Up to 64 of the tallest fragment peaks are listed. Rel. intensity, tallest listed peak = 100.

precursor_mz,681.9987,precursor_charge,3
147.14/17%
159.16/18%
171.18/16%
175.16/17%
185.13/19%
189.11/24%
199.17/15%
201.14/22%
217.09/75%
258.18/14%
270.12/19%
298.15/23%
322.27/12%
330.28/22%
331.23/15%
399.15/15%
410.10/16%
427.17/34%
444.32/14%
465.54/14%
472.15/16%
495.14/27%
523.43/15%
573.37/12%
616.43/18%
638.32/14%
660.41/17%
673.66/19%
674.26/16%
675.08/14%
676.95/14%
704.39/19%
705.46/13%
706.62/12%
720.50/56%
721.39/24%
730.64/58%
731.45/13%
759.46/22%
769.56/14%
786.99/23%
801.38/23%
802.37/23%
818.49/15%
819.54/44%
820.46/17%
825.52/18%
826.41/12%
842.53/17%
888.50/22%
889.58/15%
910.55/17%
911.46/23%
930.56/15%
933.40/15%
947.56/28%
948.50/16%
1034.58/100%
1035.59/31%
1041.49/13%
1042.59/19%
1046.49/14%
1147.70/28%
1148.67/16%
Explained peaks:
* 730.64 = y12++
* 801.38 = y7-NH3
* 786.99 = y13++
* 201.14 = a1
* 159.16 = immonium W
* 147.14 = y1
* 472.15 = b3
* 674.26 = y11++
* 933.40 = y8
* 818.49 = y7
* 1046.49 = y9
* 258.18 = y2-H2O
Assignment: C[+125.0477]NEIINWLDKNQTAEK
Certainty: confident, 98%
PTMs: N-ethylmaleimide on C1; Precursor error: +0.6 ppm; Intensity explained: 18%; Bond coverage: 7 of 15; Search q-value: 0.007; Protein match: Heat shock cognate 71 kDa protein (HSPA8, P11142); Location: 574-589; Taxon: Homo sapiens; Measured neutral mass: 2042.974 Da

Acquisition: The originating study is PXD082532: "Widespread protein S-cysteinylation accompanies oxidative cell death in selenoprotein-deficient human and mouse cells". Species in the dataset: Homo sapiens and Mus musculus. In situ TCA precipitation, lysis with NEM thiol blocking, acetone re-precipitation, in-gel trypsin digestion; C18 nanoLC 130-min gradient, Orbitrap Fusion Lumos with FAIMS (-40/-55/-70 V), DDA with HCD and ion-trap MS2. The sample: extract: in-gel tryptic digest. The enzyme used for digestion was trypsin. The instrument was Orbitrap Fusion Lumos, and the fragmentation method was HCD. MS2 resolution: low (0.5 m/z tolerance).